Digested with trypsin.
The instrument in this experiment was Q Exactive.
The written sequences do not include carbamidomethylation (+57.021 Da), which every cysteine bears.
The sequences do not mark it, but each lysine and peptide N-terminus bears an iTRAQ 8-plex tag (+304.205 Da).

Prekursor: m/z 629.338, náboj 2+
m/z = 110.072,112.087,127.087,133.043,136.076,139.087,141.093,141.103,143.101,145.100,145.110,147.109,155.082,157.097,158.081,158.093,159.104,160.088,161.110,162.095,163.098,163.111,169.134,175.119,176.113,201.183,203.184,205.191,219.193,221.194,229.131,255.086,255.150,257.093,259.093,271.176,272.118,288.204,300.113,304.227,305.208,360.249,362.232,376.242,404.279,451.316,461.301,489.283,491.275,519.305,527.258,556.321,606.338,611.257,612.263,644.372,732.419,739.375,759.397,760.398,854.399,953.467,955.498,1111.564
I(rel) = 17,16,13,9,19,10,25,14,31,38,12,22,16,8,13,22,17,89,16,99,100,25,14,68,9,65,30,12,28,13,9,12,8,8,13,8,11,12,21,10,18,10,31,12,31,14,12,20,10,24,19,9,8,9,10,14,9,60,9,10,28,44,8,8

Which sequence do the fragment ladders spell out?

Precursor neutral mass is 1256.661 Da (m/z 629.338, charge state 2+).

y ions, from the C-terminus, starting at water plus a proton (19.018):
y1 175.119: +156.101 = R
y2 288.204: +113.085 = L/I
y 489.283: +201.079 = a gap that could be N + S
y 739.375: +250.092 = a gap that could be S + Y
y 854.399: +115.024 = D
Difference between MH+ and the last y ion: 403.27 = V with the terminal +304.21

Reading from the N-terminal end, the b series starts at a proton (1.007):
b1 404.279: +403.272 = V with the terminal +304.21
b2 519.305: +115.026 = D
b3 606.338: +87.033 = S

Across the two ladders, b 606.338 to the complement of y 489.283: 163.05 = Y

Putting the steps together: VDSY[gap 201.079]LR. This is not a full sequence. Any L could be I.

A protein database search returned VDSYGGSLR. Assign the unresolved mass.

Gap 201.079 -> GGS (201.075)
Peptide mass: 1256.667 Da (calculated).

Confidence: firm, 99%
Explained peaks: 112.087 (immonium R-NH3); 136.076 (immonium Y); 158.093 (y1-NH3); 175.119 (y1); 271.176 (y2-NH3); 288.204 (y2); 404.279 (b1); 489.283 (y5); 519.305 (b2); 606.338 (b3); 739.375 (y7); 854.399 (y8)